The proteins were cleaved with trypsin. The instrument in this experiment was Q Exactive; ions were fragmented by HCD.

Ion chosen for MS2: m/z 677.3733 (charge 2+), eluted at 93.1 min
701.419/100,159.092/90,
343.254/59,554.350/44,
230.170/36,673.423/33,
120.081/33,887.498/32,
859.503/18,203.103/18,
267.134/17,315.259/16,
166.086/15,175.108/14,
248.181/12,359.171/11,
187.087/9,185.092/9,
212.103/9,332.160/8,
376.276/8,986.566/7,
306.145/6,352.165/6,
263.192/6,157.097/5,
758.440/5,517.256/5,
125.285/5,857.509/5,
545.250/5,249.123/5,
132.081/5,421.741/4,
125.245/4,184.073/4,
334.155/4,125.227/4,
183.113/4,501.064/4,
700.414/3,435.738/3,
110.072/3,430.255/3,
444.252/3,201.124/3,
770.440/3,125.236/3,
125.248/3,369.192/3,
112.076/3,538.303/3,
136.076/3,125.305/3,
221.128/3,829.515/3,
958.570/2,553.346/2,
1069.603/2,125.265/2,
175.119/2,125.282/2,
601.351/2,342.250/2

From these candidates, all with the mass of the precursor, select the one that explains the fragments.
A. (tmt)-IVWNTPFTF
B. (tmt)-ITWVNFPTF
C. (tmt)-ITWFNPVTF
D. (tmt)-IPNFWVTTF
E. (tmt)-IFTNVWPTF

Answer: D, (tmt)-IPNFWVTTF. The b and y ion matches total 3 for A, 3 for B, 3 for C, 7 for D and 3 for E.

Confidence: 99%
Annotation: 120.081 -> imm(F); 159.092 -> imm(W); 166.086 -> y1+; 175.108 -> int. TT-CO; 183.113 -> int. VT-H2O; 185.092 -> int. TT-H2O; 201.124 -> int. VT; 203.103 -> int. TT; 212.103 -> int. PN; 230.170 -> tag ion; 249.123 -> y2-H2O+; 267.134 -> y2+; 315.259 -> a1+; 334.155 -> int. FW; 343.254 -> b1+; 359.171 -> int. PNF; 545.250 -> int. PNFW; 554.350 -> b3+; 673.423 -> a4+; 701.419 -> b4+; 859.503 -> a5+; 887.498 -> b5+; 958.570 -> a6+; 986.566 -> b6+; 1069.603 -> b7-H2O+